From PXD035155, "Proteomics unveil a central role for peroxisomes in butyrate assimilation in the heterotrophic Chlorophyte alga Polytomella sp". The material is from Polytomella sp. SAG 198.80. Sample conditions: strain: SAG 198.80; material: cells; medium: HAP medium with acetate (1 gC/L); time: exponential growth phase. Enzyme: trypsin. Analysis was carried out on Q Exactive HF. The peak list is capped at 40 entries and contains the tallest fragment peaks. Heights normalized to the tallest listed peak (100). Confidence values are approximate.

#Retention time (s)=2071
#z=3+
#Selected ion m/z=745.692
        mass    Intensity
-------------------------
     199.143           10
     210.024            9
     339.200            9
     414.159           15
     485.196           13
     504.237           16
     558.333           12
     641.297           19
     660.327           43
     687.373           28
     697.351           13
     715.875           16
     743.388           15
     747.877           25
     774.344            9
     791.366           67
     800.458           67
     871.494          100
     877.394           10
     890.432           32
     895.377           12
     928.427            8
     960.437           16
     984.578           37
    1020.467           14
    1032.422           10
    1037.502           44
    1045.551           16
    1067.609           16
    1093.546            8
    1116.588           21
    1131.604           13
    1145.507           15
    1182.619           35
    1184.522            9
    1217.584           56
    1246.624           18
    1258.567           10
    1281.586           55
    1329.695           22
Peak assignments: 199.143: b2, 414.159: int. PSND, 485.196: int. PSNDA, 504.237: y4, 641.297: y11++, 660.327: y6, 774.344: y7-NH3, 791.366: y7, 890.432: y8, 1020.467: y9-NH3, 1037.502: y9, 1217.584: y11-CH4SO, 1281.586: y11
Peptide call: VVISAPSNDAPM(+15.99)FVMGVNNEK, highly likely
PTMs: oxidation on M12; Molecular formula: C96H155N25O32S2; Theoretical neutral mass: 2234.0711 Da; Bonds covered: 7 of 20; Order not fixed by the main ion series: I3-A10, P11-M12, G16-V17, N18-K21